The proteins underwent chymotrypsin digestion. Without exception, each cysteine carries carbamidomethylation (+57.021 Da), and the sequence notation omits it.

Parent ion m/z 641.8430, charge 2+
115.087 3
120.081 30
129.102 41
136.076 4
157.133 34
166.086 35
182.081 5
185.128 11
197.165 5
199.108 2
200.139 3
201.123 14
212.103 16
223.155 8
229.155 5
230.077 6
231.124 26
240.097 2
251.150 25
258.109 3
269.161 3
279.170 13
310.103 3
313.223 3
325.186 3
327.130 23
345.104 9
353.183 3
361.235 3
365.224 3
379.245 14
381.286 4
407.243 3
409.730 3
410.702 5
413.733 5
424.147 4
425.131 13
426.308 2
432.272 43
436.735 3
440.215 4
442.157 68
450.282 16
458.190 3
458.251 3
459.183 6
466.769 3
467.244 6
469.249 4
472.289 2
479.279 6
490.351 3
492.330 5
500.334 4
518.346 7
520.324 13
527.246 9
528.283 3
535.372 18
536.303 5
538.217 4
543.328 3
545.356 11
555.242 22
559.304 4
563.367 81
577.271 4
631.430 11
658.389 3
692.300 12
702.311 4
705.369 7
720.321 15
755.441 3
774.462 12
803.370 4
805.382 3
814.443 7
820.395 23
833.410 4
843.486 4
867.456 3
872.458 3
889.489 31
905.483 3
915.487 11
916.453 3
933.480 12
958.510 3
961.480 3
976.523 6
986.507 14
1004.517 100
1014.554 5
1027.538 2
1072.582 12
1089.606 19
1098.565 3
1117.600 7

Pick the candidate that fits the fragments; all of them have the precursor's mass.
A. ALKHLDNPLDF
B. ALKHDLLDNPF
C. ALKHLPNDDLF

Option C.

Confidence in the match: confident, 99%
Interpreted peaks: y1 (166.09); y2 (279.17); y6 (720.32); y7 (833.41); y9 (1098.57); b2 (185.13); b3 (313.22); b4 (450.28); b5 (563.37); b7 (774.46); b8 (889.49); b9 (1004.52); b10 (1117.60); b10^2 (559.30); y6-H2O (702.31); b4-H2O (432.27); b5-H2O (545.36); b8-NH3 (872.46); b8-NH3^2 (436.74); b9-H2O (986.51); a2 (157.13); a5 (535.37); a9 (976.52); a10 (1089.61); internal PN (212.10); internal HL-CO (223.16); internal ND (230.08); internal HL (251.15); internal LPN (325.19); internal PND (327.13); internal NDD (345.10); internal LKH (379.25); internal LPND (440.22); internal PNDD (442.16); internal NDDL (458.19); internal LKHL (492.33); internal PNDDL (555.24); Imm-F (120.08)